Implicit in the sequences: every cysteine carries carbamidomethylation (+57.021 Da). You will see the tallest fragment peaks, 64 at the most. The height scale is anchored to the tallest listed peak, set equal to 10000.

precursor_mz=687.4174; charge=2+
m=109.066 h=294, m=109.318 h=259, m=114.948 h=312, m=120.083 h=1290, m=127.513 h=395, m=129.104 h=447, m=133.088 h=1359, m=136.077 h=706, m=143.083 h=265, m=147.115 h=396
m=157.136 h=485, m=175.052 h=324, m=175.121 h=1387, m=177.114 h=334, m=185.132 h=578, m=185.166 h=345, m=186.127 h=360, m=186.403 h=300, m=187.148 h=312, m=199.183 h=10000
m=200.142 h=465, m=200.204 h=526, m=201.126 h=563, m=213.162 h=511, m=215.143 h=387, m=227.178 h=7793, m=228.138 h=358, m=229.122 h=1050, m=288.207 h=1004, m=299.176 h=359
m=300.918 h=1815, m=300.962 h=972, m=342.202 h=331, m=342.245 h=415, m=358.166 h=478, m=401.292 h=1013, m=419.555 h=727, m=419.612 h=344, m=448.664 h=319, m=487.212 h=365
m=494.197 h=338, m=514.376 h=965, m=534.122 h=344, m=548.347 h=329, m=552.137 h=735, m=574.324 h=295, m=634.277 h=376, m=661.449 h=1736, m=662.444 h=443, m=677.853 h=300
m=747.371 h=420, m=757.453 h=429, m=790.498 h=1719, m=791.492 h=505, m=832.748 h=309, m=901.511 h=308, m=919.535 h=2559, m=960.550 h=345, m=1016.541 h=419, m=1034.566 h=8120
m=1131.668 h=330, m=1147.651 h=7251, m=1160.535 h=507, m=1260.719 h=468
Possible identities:
#1 LLIDEEFLLLR 0.99
Molecular formula: C65H108N14O18; Monoisotopic mass: 1372.7966 Da; Backbone bonds with an ion: 9 of 10; Observed mass: 1372.820 Da; Order not fixed by the main ion series: none
Matched peaks: a2 = 199.183, y8 = 1034.566, b2 = 227.178, y9 = 1147.651, y7 = 919.535, y5 = 661.449, y6 = 790.498, y1 = 175.121, F immonium = 120.083, internal-ID = 229.122, y3 = 401.292, y2 = 288.207, y4 = 514.376, internal-ID-CO = 201.126, internal-IDE = 358.166, internal-IDEE = 487.212, y9++ = 574.324

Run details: Recorded for this sample: material: bacterial cells; medium: meat simulation medium; time: exponential growth phase. The digestion used trypsin. Acquisition: HCD on Q Exactive HF-X.